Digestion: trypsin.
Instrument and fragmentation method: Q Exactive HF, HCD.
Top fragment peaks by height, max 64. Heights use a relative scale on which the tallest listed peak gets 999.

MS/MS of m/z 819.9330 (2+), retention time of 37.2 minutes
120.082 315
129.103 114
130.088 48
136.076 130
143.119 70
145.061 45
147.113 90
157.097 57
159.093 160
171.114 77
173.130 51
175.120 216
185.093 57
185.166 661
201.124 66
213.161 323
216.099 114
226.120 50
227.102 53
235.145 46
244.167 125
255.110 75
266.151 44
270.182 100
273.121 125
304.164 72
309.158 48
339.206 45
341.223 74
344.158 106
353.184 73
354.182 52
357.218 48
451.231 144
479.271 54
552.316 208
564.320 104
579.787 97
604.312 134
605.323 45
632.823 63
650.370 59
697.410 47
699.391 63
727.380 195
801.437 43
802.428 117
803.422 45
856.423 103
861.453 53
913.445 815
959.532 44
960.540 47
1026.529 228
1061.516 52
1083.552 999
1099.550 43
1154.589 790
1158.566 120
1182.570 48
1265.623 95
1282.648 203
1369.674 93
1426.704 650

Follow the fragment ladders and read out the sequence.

At charge 2+, a precursor m/z of 819.9330 gives a neutral mass of 1637.851 Da.

Take water plus a proton (19.018) as the start and read the y series from the C-terminus:
y1 175.120: +156.102 = R
y2 304.164: +129.044 = E
y3 451.231: +147.067 = F
y4 564.320: +113.089 = L/I
y5 727.380: +163.060 = Y
y6 856.423: +129.043 = E
y7 913.445: +57.022 = G
y8 1026.529: +113.084 = L/I
y9 1083.552: +57.023 = G
y10 1154.589: +71.037 = A
y11 1282.648: +128.059 = Q
y12 1369.674: +87.026 = S
y13 1426.704: +57.030 = G
MH+ exceeds the last y ion by 212.15, corresponding to tentatively L/I + V, order unknown

Series: b; read from: N-terminus; start: a proton (1.007):
b2 213.161: +212.154 = tentatively L/I + V, order unknown
b3 270.182: +57.021 = G
b4 357.218: +87.036 = S

These steps get as far as (212.154 Da)GSQAGLGEYLFER, leaving the gaps open. L = Leu or Ile.

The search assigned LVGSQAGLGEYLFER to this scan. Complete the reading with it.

212.154 = LV (calculated 212.152)
Total: 1637.841 Da calculated, 1637.851 Da from the precursor.

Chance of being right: 0.99
Ions assigned: 175.120 y1 +R | 304.164 y2 +E | 451.231 y3 +F | 564.320 y4 +L | 727.380 y5 +Y | 856.423 y6 +E | 913.445 y7 +G | 1026.529 y8 +L | 1083.552 y9 +G | 1154.589 y10 +A | 1282.648 y11 +Q | 1369.674 y12 +S | 1426.704 y13 +G | 213.161 b2 +LV | 270.182 b3 +G | 357.218 b4 +S | 1265.623 y11-NH3 | 632.823 y11-H2O^2+ | 339.206 b4-H2O | 185.166 a2 | 129.103 VG-CO internal | 143.119 GL-CO internal | 145.061 GS internal | 157.097 VG internal | 171.114 GL internal | 216.099 SQ internal | 255.110 GSQ-H2O internal | 273.121 GSQ internal | 344.158 GSQA internal | 120.082 immonium F | 136.076 immonium Y